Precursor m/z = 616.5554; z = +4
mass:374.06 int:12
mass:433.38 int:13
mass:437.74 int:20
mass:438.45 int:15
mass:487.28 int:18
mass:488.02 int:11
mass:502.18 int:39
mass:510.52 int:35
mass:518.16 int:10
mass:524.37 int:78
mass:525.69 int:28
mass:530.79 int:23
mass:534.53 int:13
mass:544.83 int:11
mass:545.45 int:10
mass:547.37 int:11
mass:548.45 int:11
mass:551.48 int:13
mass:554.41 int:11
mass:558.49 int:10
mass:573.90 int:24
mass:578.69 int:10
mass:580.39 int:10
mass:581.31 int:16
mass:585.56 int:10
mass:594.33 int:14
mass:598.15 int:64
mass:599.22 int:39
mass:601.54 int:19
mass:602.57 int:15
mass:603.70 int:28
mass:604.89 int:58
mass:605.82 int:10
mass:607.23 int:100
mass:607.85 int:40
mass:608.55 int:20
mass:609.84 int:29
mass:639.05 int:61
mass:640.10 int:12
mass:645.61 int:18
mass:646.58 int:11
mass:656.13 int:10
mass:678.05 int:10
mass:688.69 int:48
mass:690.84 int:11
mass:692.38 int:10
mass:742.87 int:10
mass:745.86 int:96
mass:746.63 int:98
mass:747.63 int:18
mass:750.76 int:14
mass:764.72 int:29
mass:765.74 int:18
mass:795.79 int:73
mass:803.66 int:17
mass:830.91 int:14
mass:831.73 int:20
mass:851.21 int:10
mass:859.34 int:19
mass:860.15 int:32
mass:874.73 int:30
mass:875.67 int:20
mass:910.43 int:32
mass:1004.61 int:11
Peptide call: RFEIVTGAVDVDDNKGEAEAEAK, 0.99
PTMs: none
Formula: C104H167N29O40
Theoretical neutral mass: 2462.1925 Da
Precursor mass error: -0.0 ppm
Intensity explained: 30%
Cleavages seen: 7 of 22
Residues the ladder does not order: R1-V5, T6-A8, D13-A18, E19-K23
Fragment ions: 437.74 -> b8++ | 487.28 -> b9++ | 544.83 -> b10++ | 547.37 -> y5 | 581.31 -> y11++ | 594.33 -> b11++ | 607.23 -> y18+++ | 639.05 -> y12++ | 688.69 -> y13++ | 745.86 -> y14++ | 795.79 -> y15++ | 830.91 -> y16++ or b15++ | 859.34 -> y17++ or b16++

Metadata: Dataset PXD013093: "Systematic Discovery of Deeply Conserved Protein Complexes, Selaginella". The sample derives from Selaginella moellendorffii. Experimental condition: run type: fraction series; material: green tissue; extract: native protein extract, size exclusion chromatography; fraction: SEC fraction 03. Cleavage enzyme: trypsin. The instrument in this experiment was Orbitrap Fusion Lumos. Fragment masses are of low resolution, good to about 0.5 m/z.